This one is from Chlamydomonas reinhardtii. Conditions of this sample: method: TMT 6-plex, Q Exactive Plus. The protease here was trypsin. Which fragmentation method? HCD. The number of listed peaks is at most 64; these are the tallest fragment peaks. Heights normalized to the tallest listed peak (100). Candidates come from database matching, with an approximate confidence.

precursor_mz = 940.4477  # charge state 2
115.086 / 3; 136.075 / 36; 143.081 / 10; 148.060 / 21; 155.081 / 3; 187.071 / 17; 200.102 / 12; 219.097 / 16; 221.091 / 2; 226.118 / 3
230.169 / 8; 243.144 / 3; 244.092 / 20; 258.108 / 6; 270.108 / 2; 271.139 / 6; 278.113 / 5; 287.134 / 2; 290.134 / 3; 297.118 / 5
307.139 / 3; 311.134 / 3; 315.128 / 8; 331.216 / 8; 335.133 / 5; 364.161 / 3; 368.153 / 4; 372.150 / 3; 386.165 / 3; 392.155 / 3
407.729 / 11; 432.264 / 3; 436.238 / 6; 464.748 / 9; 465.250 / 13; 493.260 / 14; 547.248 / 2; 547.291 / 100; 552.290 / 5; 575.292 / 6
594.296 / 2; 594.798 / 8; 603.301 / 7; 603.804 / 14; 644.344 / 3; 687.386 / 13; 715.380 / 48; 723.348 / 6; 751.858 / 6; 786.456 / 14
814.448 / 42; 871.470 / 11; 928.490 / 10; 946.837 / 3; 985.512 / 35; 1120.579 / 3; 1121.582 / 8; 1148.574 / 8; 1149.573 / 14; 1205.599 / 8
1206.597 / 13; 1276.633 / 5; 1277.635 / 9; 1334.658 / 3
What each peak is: internal AA-CO = 115.09, immonium Y = 136.08, internal AA = 143.08, y1 = 148.06, internal GE = 187.07, internal GAA = 200.10, y2 = 219.10, internal GY = 221.09, cleaved tag = 230.17, internal GEG = 244.09, internal AGE = 258.11, internal VGGG = 271.14, internal GGY = 278.11, y3 = 290.13, internal GAGE = 315.13, b1 = 331.22, internal GGGY = 335.13, b2 = 432.26, b3 = 547.29, b4 = 644.34, a5 = 687.39, b5 = 715.38, a6 = 786.46, b6 = 814.45, b7 = 871.47, b8 = 928.49, b9 = 985.51, a10 = 1120.58, b10 = 1148.57, b11 = 1205.60, b12 = 1276.63
Potential peptides:
  [TMT6plex]-TTDPAVGGGYGAGEGAAAE 99%
Backbone bonds with an ion: 15 of 18 | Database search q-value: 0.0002 | Measured neutral mass: 1878.881 Da | Order not fixed by the main ion series: G13-A16